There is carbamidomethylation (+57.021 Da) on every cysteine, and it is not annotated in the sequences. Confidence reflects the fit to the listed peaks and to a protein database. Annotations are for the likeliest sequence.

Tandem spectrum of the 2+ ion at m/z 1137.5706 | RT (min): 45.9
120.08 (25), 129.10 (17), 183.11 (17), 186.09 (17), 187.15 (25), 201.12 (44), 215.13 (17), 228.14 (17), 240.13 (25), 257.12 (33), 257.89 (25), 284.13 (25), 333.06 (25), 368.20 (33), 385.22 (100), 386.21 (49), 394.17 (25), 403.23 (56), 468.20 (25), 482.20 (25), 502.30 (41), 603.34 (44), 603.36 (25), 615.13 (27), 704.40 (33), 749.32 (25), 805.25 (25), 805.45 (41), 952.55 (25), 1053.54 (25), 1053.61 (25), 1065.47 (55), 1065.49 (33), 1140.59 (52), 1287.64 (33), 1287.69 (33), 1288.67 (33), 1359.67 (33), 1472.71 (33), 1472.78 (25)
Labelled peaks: y3 +QQK (403.23); y4 +V (502.30); y5 +T (603.34); y6 +T (704.40); y7 +T (805.45); y9 +TF (1053.54); y10 +S (1140.59); y11 +F (1287.64); y13 +NA (1472.71); b2 +VT (201.12); y1-18 (129.10); y3-18 (385.22); y3-17 (386.21); b2-18 (183.11); internal-ANA (257.12); imm F (120.08)
Best hit: VTISSENANAFSTFTTTVQQK, probability 99%
Modifications: none; Calculated monoisotopic mass: 2273.1176 Da; Precursor mass error: +4.0 ppm; Share of listed intensity explained: 50%; Bonds covered: 10 of 20; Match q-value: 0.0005; Observed mass: 2273.127 Da; Order taken from the database: V1-T2, I3-A8, N9-A10, T13-F14, Q19-K21

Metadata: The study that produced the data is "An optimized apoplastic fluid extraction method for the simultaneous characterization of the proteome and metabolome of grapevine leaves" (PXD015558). The origin of the sample is Vitis vinifera. Apoplastic fluid from vacuum-infiltrated leaves; proteins precipitated with ammonium acetate in methanol, separated by 1D gel into two fractions, in-gel trypsin digestion; nanoLC425 Eksigent coupled to a TripleTOF 6600, search against NCBI Vitis vinifera. Conditions of this sample: material: leaf apoplastic fluid; extract: apoplastic proteins, methanol/ammonium acetate precipitated, in-gel trypsin digest. Enzymatic digestion was performed using trypsin. MS instrument: TripleTOF 6600.